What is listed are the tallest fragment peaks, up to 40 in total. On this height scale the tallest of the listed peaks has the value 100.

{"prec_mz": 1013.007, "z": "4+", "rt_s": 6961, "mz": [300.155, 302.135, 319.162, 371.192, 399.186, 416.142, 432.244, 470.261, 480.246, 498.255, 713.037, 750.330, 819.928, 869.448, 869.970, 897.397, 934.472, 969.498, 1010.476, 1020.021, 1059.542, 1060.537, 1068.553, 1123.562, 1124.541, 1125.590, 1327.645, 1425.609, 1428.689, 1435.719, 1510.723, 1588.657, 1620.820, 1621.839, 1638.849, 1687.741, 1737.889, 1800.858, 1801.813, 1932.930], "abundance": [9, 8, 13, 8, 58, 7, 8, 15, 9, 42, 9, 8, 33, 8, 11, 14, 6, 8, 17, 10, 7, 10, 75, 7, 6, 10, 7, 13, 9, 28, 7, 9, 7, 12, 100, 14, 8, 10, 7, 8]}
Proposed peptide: FKEDTFELADNDYVLIPTAEVPLTNYYRGEIIDGK, 90%
Modifications: none
Elemental formula: C185H278N42O60
Share of listed intensity explained: 77%
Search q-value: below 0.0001
Protein match: Serine--tRNA ligase (serS, Q8DSB7)
Protein's organism: Streptococcus mutans
Neutral mass: 4047.999 Da
Order not fixed by the main ion series: F1-E7, A9-D12, A19-E20, P22-L23, N25-I31, D33-K35
Assignments: 300.155: int(LAD), 302.135: y3-17, 319.162: y3, 399.186: int(PTAE), 416.142: int(ADND), 432.244: y4, 498.255: int(PTAEV), 819.928: y14^2, 869.448: y15^2, 897.397: b7, 969.498: y17^2, 1010.476: b8, 1020.021: y18^2, 1059.542: y19-18^2, 1068.553: y19^2, 1327.645: y11, 1425.609: b12, 1428.689: y12, 1588.657: b13, 1620.820: y14-18, 1621.839: y14-17, 1638.849: y14, 1687.741: b14, 1737.889: y15, 1800.858: b15

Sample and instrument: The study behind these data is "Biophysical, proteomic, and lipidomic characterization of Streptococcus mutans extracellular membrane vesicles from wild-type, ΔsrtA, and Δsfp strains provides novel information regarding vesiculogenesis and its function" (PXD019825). The sample was sourced from Streptococcus mutans serotype C. Recorded for this sample: material: cytoplasmic membrane; medium: Terleckyj defined medium; genotype: srtA deletion. Proteolysis: trypsin. The experiment used Q Exactive HF as its mass spectrometer.